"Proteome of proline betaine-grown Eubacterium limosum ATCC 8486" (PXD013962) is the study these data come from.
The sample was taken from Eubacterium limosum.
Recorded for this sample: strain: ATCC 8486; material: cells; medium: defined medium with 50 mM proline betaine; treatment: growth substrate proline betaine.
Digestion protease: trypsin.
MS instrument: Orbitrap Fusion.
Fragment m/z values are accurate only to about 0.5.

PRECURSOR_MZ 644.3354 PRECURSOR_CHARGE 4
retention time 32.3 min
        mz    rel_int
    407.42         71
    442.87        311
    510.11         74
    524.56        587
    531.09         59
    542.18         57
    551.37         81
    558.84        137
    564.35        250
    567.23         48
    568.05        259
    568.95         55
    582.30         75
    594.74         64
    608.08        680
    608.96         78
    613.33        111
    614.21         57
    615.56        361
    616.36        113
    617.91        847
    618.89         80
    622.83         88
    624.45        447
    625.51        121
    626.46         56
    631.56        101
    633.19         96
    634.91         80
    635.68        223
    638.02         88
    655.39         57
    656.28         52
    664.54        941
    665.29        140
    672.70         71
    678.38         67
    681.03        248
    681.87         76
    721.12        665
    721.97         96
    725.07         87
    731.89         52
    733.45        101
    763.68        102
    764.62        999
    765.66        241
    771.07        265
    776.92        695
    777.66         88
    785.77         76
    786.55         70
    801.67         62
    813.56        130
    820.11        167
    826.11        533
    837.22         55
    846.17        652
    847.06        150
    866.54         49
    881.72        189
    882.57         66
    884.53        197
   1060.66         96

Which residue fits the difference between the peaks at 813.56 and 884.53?
Delta = 70.97; match: alanine (A) (residue mass 71.04).

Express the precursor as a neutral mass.
First m/z − 1.00728, then × 4: 2573.312 Da.

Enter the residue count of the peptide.
Its length is 23 residues.

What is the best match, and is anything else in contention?
  VFRPPSEAYSLIIQATVGC(cam)SHNK - confident, 99%

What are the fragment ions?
[(407.42, "b7++"), (442.87, "b8++"), (524.56, "b9++"), (551.37, "y10++"), (568.05, "b10++"), (608.08, "y11++"), (615.56, "b11-H2O++"), (624.45, "b11++"), (664.54, "y12++"), (681.03, "b12++"), (721.12, "y13++"), (725.07, "y20+++"), (764.62, "y14++"), (776.92, "y21+++"), (801.67, "b14++"), (813.56, "b7+"), (826.11, "y22+++"), (846.17, "y15++"), (866.54, "b8-H2O+"), (881.72, "y16++"), (884.53, "b8+")]